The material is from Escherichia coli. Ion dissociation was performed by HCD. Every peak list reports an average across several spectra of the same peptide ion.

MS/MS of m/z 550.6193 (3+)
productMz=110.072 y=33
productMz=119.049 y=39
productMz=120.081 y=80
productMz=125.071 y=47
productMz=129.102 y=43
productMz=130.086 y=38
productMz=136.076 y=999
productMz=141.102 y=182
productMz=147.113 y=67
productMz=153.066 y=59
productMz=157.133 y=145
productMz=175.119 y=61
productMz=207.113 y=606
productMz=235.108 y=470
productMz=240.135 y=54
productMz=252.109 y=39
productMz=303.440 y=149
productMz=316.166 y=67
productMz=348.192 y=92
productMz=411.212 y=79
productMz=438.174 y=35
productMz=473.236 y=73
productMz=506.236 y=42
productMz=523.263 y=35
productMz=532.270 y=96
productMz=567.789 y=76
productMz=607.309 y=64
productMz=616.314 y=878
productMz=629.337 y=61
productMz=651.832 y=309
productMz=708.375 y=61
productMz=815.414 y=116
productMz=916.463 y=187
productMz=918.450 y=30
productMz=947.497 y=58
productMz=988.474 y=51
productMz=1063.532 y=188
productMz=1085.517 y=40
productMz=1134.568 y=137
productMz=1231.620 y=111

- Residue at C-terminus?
  Lysine, written K.

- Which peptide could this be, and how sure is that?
  1) YAIAPAFTWRPNDK 0.99

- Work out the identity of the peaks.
  y1+ 147.11, y4+ 473.24, y5+ 629.34, y6+ 815.41, y7+ 916.46, y8+ 1063.53, y8++ 532.27, y9+ 1134.57, y9++ 567.79, y10+ 1231.62, y10++ 616.31, y11++ 651.83, y12++ 708.38, b2+ 235.11, b3+ 348.19, y1-H2O+ 129.10, y1-NH3+ 130.09, y8-H2O++ 523.26, y10-H2O++ 607.31, a2+ 207.11, internal APA 240.14, internal PAF 316.17, internal AFTW 506.24, imm F 120.08, imm Y 136.08